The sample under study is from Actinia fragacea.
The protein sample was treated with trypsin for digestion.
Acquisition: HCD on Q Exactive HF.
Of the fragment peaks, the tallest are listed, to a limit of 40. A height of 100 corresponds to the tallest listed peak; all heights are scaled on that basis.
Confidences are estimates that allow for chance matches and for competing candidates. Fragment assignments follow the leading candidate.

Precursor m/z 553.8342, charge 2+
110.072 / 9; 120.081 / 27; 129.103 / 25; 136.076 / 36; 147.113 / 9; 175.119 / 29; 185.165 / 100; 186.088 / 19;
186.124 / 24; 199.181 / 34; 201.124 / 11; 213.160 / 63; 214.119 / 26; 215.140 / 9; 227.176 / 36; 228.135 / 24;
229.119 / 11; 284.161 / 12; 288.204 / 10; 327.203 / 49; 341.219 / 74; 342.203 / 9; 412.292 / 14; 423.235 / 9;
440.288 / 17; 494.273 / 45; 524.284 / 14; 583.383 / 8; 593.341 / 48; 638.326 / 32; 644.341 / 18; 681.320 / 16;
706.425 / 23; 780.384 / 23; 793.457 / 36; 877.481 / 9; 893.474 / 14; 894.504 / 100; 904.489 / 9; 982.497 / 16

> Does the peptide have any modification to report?
The answer is no.

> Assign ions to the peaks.
y1	175.119
y4	494.273
y5	593.341
y6	706.425
y7	793.457
y8	894.504
b2	213.160
y8-NH3	877.481
a2	185.165
SL internal	201.124
LT internal	215.140
imm(Y)	136.076

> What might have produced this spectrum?
VLTSLVGYVR, secure

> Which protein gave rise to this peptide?
Exocyst complex component 5 (LOC116299621, A0A6P8I6D6, Actinia tenebrosa), residues 540 to 549.

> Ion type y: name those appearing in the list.
y1, y4, y5, y6, y7 and y8.

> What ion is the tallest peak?
m/z: 894.504 | Ion: y8 | Description: the last 8 residues (TSLVGYVR), charge 1+